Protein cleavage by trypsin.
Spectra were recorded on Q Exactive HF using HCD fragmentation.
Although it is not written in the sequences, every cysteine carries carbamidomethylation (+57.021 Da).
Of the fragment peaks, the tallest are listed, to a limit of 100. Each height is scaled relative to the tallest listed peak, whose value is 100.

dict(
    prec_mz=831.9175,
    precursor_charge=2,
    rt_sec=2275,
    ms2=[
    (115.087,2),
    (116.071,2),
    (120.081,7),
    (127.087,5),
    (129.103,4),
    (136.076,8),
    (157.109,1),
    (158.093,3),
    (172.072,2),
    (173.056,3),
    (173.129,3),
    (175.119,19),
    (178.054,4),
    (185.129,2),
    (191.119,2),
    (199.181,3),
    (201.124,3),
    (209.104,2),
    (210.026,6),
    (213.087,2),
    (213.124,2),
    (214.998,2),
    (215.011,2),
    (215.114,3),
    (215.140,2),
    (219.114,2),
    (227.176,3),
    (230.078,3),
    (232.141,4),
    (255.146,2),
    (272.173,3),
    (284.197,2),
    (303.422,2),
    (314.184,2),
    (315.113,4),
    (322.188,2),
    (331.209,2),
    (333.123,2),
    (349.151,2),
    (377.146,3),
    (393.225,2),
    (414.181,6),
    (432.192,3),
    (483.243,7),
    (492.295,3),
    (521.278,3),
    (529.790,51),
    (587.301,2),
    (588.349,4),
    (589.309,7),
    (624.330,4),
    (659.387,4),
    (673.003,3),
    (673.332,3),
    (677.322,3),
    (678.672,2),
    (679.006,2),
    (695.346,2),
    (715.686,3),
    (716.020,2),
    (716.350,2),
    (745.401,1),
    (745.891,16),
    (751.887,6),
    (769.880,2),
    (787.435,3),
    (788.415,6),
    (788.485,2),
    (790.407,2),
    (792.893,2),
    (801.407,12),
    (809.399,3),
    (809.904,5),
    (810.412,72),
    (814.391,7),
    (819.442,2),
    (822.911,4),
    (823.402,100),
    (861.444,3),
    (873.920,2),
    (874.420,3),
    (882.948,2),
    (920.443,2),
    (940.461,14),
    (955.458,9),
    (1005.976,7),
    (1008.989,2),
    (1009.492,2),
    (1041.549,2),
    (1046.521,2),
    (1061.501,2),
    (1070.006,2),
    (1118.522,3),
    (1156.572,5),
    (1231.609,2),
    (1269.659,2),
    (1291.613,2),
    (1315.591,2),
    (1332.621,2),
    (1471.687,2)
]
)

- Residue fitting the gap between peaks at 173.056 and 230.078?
  The gap is 57.022, which matches glycine (G), residue mass 57.021.

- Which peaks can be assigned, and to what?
  y1 +R = 175.12, y2 +G = 232.14, y3 +V = 331.21, y6 +GTV = 588.35, y7 +A = 659.39, y10^2 +NRE = 529.79, y11^2 +D = 587.30, y14^2 +GFL = 745.89, b1 +(+43.01)-E = 173.06, b2 +G = 230.08, b3 +F = 377.15, b12 = 1332.62, b13^2 +V = 716.35, y1-18 = 157.11, y1-17 = 158.09, y2-17 = 215.11, y3-17 = 314.18, y10-17 = 1041.55, y10-17^2 = 521.28, y11-17 = 1156.57, y12-17 = 1269.66, b12-17 = 1315.59, b14-17 = 1471.69, a3 = 349.15, precursor-18^2 = 822.91, precursor-17^2 = 823.40, internal-TV-28 = 173.13, internal-TV = 201.12, F immonium = 120.08

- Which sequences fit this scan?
  1. (+43.01)-EGFLDNREAGTVVGR (0.90)

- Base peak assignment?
  Peak at m/z 823.402, assigned precursor-17^2: the whole peptide after loss of ammonia.

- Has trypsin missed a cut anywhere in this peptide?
  1: after R7.

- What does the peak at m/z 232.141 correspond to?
  That peak, m/z 232.141, is y2: the last 2 residues (GR), charge 1+.